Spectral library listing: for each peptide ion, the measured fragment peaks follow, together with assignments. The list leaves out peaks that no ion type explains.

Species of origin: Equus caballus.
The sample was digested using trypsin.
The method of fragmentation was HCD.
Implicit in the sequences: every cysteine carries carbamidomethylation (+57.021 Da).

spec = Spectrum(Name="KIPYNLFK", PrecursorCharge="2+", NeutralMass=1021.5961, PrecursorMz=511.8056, data={147.113: (0.238, "y1"), 224.176: (0.133, "b2-H2O"), 242.186: (0.118, "b2"), 294.181: (0.210, "y2"), 375.165: (1.000, "internal PYN"), 488.251: (0.455, "internal IPYN"), 504.286: (0.104, "y4-NH3"), 521.311: (0.202, "y4"), 684.374: (0.220, "y5"), 781.425: (0.788, "y6")})
Probability correct: 0.99

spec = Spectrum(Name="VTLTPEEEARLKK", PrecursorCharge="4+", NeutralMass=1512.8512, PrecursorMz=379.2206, data={147.113: (1.000, "y1"), 173.128: (0.639, "a2"), 183.113: (0.515, "b2-H2O"), 201.124: (0.589, "b2"), 296.197: (0.584, "b3-H2O"), 298.177: (0.254, "internal TLT-H2O"), 316.186: (0.177, "internal TLT"), 397.250: (0.182, "b4-H2O"), 415.257: (0.248, "b4"), 428.256: (0.205, "y7-H2O++"), 437.261: (0.237, "y7++"), 469.327: (0.328, "internal ARLK"), 492.778: (0.546, "y8-H2O++"), 550.312: (0.272, "y9++"), 615.432: (0.285, "y5"), 744.476: (0.263, "y6"), 873.516: (0.281, "y7"), 984.547: (0.192, "y8-H2O"), 1002.560: (0.240, "y8")})
Probability correct: 0.99

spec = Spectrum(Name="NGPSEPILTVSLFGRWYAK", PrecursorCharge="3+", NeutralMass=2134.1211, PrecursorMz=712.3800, data={144.077: (0.201, "a2"), 147.113: (0.556, "y1"), 159.092: (0.315, "W immonium"), 201.124: (0.412, "y2-NH3"), 218.150: (0.315, "y2"), 252.097: (0.219, "b3-NH3"), 296.125: (0.298, "internal PSE-H2O"), 314.134: (0.211, "internal PSE"), 324.228: (0.468, "internal PIL"), 425.275: (0.203, "internal PILT"), 720.902: (0.213, "y12++"), 780.419: (0.317, "y6"), 825.975: (0.270, "y14++"), 927.484: (0.605, "y7"), 1040.564: (0.343, "y8"), 1127.602: (1.000, "y9"), 1226.667: (0.388, "y10"), 1327.716: (0.702, "y11"), 1440.798: (0.538, "y12")})
Probability correct: 0.99